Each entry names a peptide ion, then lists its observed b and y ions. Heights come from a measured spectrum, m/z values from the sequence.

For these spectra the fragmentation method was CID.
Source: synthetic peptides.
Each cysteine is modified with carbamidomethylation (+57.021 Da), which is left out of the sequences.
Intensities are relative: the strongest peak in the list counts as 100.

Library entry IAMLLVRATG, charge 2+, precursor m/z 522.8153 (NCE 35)
177.0870 / 5 y2
185.1284 / 7 b2
248.1241 / 7 y3
316.1689 / 15 b3
399.2569 / 5 b7 2+
404.2252 / 35 y4
429.2530 / 41 b4
430.7548 / 24 y8 2+
434.7755 / 16 b8 2+
466.2733 / 7 y9 2+
485.2993 / 100 b9 2+
503.2936 / 71 y5
542.3371 / 39 b5
616.3777 / 53 y6
641.4055 / 25 b6
729.4617 / 23 y7
797.5066 / 22 b7
860.5023 / 29 y8
868.5437 / 24 b8
931.5394 / 4 y9

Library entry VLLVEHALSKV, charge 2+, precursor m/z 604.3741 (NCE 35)
213.1598 / 28 b2
246.1812 / 7 y2
326.2438 / 25 b3
327.7003 / 2 y6 2+
333.2133 / 13 y3
392.2216 / 3 y7 2+
425.3122 / 7 b4
441.7558 / 8 y8 2+
446.2973 / 10 y4
481.7871 / 4 b9 2+
498.2979 / 100 y9 2+
517.3344 / 13 y5
545.8346 / 48 b10 2+
554.3548 / 4 b5
554.8398 / 74 y10 2+
654.3933 / 24 y6
691.4138 / 8 b6
762.4509 / 14 b7
783.4359 / 44 y7
875.5349 / 51 b8
882.5043 / 44 y8
962.5670 / 33 b9
995.5884 / 43 y9
1090.6619 / 3 b10
1108.6725 / 2 y10

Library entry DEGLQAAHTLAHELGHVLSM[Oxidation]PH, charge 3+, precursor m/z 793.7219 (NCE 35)
245.0768 / 4 b2
253.1295 / 8 y2
300.6441 / 1 y5 2+
302.0983 / 9 b3
400.1649 / 2 y3
411.6907 / 2 b8 2+
415.1823 / 4 b4
418.7078 / 2 y7 2+
487.1969 / 7 y4
503.7606 / 3 y9 2+
518.7565 / 1 b10 2+
543.2409 / 3 b5
554.2751 / 2 b11 2+
568.2819 / 3 y10 2+
600.2810 / 12 y5
614.2780 / 6 b6
622.8046 / 7 b12 2+
636.8113 / 5 y11 2+
672.3299 / 6 y12 2+
685.3151 / 5 b7
687.3259 / 27 b13 2+
699.3494 / 8 y6
728.8719 / 8 y13 2+
743.8679 / 13 b14 2+
772.3786 / 100 b15 2+
779.3958 / 13 y14 2+
822.3741 / 6 b8
836.4083 / 7 y7
840.9081 / 22 b16 2+
847.9252 / 25 y15 2+
883.4438 / 23 y16 2+
890.4423 / 24 b17 2+
893.4298 / 14 y8
918.9623 / 30 y17 2+
923.4218 / 4 b9
946.9843 / 22 b18 2+
982.9916 / 19 y18 2+
990.5003 / 9 b19 2+
1006.5139 / 8 y9
1036.5059 / 7 b10
1039.5337 / 15 y19 2+
1064.0181 / 27 b20 2+
1068.0443 / 15 y20 2+
1107.5430 / 6 b11
1112.5444 / 12 b21 2+
1135.5564 / 2 y10
1244.6018 / 2 b12
1272.6154 / 2 y11
1343.6525 / 1 y12
1373.6444 / 2 b13
1486.7285 / 1 b14
1543.7500 / 1 b15

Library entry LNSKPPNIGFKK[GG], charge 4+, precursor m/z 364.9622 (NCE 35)
228.1343 / 15 b2
261.1557 / 1 y1
268.6632 / 2 y3 2+
297.1739 / 3 y4 2+
315.1663 / 1 b3
319.1870 / 4 b6 2+
338.8625 / 4 y8 3+
353.7159 / 33 y5 2+
376.2085 / 3 b7 2+
381.5609 / 3 y9 3+
389.2507 / 1 y2
410.7374 / 62 y6 2+
443.2613 / 61 b4
448.5858 / 100 y11 3+
459.2638 / 3 y7 2+
461.2613 / 13 b9 2+
507.7902 / 16 y8 2+
536.3191 / 4 y3
571.8376 / 4 y9 2+
593.3406 / 9 y4
615.3537 / 8 y10 2+